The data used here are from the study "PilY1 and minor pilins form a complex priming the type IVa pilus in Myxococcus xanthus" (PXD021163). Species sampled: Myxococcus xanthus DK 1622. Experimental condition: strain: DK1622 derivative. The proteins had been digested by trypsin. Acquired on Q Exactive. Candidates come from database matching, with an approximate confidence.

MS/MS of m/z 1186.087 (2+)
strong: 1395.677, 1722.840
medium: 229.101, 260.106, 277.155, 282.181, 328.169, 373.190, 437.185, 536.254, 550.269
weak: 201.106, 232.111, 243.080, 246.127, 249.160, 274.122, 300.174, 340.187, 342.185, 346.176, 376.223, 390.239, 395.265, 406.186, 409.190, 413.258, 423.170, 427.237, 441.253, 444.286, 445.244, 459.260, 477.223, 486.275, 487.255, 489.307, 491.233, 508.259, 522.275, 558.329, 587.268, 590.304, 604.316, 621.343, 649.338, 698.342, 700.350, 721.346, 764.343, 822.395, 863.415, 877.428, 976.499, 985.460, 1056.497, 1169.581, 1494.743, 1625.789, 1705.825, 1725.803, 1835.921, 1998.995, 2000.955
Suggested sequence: VC[+57.0215]IYLPMVPELAYTMLAC[+57.0215]AR
Match confidence: 0.99
Other possibilities: -
Theoretical neutral mass: 2370.1608 Da
Intensity explained: 84%
Bond coverage: 15 of 19
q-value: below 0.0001
Precursor neutral mass: 2370.159 Da
Order not shown by the fragments: V1-C2, P9-E10, C18-R20
Annotated peaks: int(PM-CO) at 201.106, int(PM) at 229.101, a2 at 232.111, int(C[+57.0215]I-CO) at 246.127, int(IY-CO) at 249.160, b2 at 260.106, int(C[+57.0215]I) at 274.122, int(IY) at 277.155, int(PMV) at 328.169, int(PEL) at 340.187, int(LPM) at 342.185, b3 at 373.190, int(IYL) at 390.239, y3 at 406.186, int(C[+57.0215]IY) at 437.185, int(LPMV) at 441.253, y4 at 477.223, a4 at 508.259, b4 at 536.254, int(C[+57.0215]IYL) at 550.269, y5 at 590.304, a5 at 621.343, b5 at 649.338, y12 2+ at 698.342, y6 at 721.346, y7 at 822.395, b7 at 877.428, b8 at 976.499, y8 at 985.460, y9 at 1056.497, y10 at 1169.581, y12 at 1395.677, y13 at 1494.743, y14 at 1625.789, y15-NH3 at 1705.825, y15 at 1722.840, y16 at 1835.921, y17 at 1998.995